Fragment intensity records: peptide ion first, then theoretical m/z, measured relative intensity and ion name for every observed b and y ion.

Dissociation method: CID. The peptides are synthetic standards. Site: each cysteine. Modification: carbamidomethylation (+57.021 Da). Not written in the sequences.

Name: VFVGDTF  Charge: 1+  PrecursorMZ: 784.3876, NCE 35
247.144 110 b2+
267.134 30 y2+
346.213 90 b3+
382.161 10 y3+
403.234 100 b4+
439.182 60 y4+
518.261 390 b5+
538.251 999 y5+
619.309 979 b6+
685.319 80 y6+

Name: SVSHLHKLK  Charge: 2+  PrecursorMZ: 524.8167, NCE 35
187.108 130 b2+
260.197 190 y2+
262.645 30 b5++
263.179 20 y4++
274.140 40 b3+
331.174 40 b6++
388.292 270 y3+
395.222 130 b7++
411.199 220 b4+
431.767 999 y7++
451.764 400 b8++
481.301 210 y8++
638.435 240 y5+
661.342 300 b6+
775.494 110 y6+
789.437 300 b7+
862.526 260 y7+
902.521 430 b8+

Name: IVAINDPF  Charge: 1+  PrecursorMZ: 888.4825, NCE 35
263.139 160 y2+
284.197 50 b3+
378.166 60 y3+
397.281 110 b4+
492.209 110 y4+
511.324 140 b5+
605.293 120 y5+
626.351 999 b6+
676.330 529 y6+
723.404 60 b7+
775.398 30 y7+

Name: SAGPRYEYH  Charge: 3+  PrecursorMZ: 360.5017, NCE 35
159.076 110 b2+
319.140 20 y2+
432.704 80 y6++
461.214 999 y7++
496.733 80 y8++

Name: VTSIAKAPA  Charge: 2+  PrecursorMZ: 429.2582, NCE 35
187.108 160 y2+
201.123 370 b2+
258.145 60 y3+
285.684 100 y6++
288.155 20 b3+
329.200 120 y7++
336.208 40 b7++
379.724 100 y8++
384.734 130 b8++
386.240 90 y4+
401.239 150 b4+
457.277 410 y5+
472.277 50 b5+
570.361 100 y6+
600.372 60 b6+
657.393 999 y7+
671.409 240 b7+
758.441 40 y8+

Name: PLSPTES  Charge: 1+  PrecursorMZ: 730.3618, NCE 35
235.092 20 y2+
298.176 50 b3+
336.140 40 y3+
395.229 40 b4+
433.193 999 y4+
496.277 50 b5+
520.225 569 y5+
625.319 589 b6+
633.309 20 y6+

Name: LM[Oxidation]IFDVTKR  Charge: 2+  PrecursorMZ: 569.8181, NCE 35
175.119 57 y1+
261.127 272 b2+
303.214 34 y2+
374.211 114 b3+
383.216 45 y6++
404.262 148 y3+
439.758 261 y7++
482.762 34 b8++
503.330 261 y4+
513.276 295 y8++
521.279 79 b4+
618.357 340 y5+
636.306 91 b5+
735.375 68 b6+
765.425 636 y6+
836.422 34 b7+
878.509 999 y7+
964.517 23 b8+
1025.545 11 y8+

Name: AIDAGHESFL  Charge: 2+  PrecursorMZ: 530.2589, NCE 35
185.128 200 b2+
279.170 190 y2+
300.155 190 b3+
366.202 30 y3+
371.193 100 b4+
380.685 20 y7++
391.177 10 b8++
428.214 30 b5+
438.198 60 y8++
464.712 500 b9++
495.245 80 y4+
565.273 30 b6+
632.304 10 y5+
689.325 180 y6+
694.315 30 b7+
760.362 230 y7+
781.348 290 b8+
875.389 999 y8+
928.416 869 b9+

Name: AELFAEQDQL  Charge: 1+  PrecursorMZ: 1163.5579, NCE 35
461.239 50 b4+
503.246 130 y4+
532.277 60 b5+
632.289 80 y5+
661.319 210 b6+
703.326 190 y6+
789.378 380 b7+
850.394 210 y7+
904.405 649 b8+
963.478 270 y8+
1032.463 999 b9+

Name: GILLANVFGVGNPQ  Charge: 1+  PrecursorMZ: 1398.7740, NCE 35
571.283 100 y6+
681.429 70 b7+
718.352 120 y7+
817.420 40 y8+
828.498 120 b8+
885.519 100 b9+
931.463 40 y9+
984.588 899 b10+
1002.500 50 y10+
1041.609 160 b11+
1115.584 60 y11+
1155.652 999 b12+
1228.668 40 y12+
1252.705 120 b13+
1341.753 60 y13+

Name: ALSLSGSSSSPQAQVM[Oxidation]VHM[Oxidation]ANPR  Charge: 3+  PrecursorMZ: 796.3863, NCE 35
272.172 40 y2+
385.245 30 b4+
386.215 20 y3+
457.252 10 y4+
472.277 60 b5+
494.229 30 y8++
529.298 30 b6+
543.763 20 y9++
604.287 20 y5+
607.792 30 y10++
616.330 40 b7+
643.311 30 y11++
703.362 60 b8+
707.340 60 y12++
741.346 40 y6+
755.866 300 y13++
799.382 20 y14++
840.414 30 y7+
842.898 509 y15++
877.426 60 b10+
886.414 460 y16++
929.930 320 y17++
958.441 949 y18++
965.953 20 b19++
974.479 30 b11+
987.450 40 y8+
1001.472 10 b20++
1001.957 999 y19++
1058.494 110 b21++
1086.518 50 y9+
1102.537 210 b12+
1214.577 10 y10+

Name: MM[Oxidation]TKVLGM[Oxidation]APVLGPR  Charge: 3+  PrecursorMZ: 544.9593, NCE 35
175.119 40 y1+
272.172 40 y2+
279.083 90 b2+
319.703 529 y6++
329.193 240 y3+
355.221 110 y7++
360.693 30 b6++
380.131 30 b3+
389.204 90 b7++
428.739 70 y8++
442.277 370 y4+
457.250 150 y9++
462.721 80 b8++
498.240 529 b9++
508.226 100 b4+
513.792 40 y10++
541.346 60 y5+
563.326 30 y11++
596.300 110 b11++
607.294 40 b5+
627.374 100 y12++
638.398 999 y6+
652.842 140 b12++
677.897 709 y13++
681.353 50 b13++
709.436 270 y7+
720.378 80 b6+
729.880 10 b14++
751.415 320 y14++
777.400 90 b7+
856.471 20 y8+
913.492 30 y9+
924.435 80 b8+
995.472 160 b9+
1125.645 10 y11+

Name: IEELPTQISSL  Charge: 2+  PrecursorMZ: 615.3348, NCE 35
219.134 67 y2+
243.134 135 b2+
306.166 162 y3+
372.177 175 b3+
419.250 230 y4+
485.261 742 b4+
547.309 67 y5+
582.313 162 b5+
648.356 67 y6+
683.361 54 b6+
745.409 999 y7+
811.420 364 b7+
858.493 81 y8+
924.504 391 b8+
987.536 13 y9+
1011.536 122 b9+
1098.568 67 b10+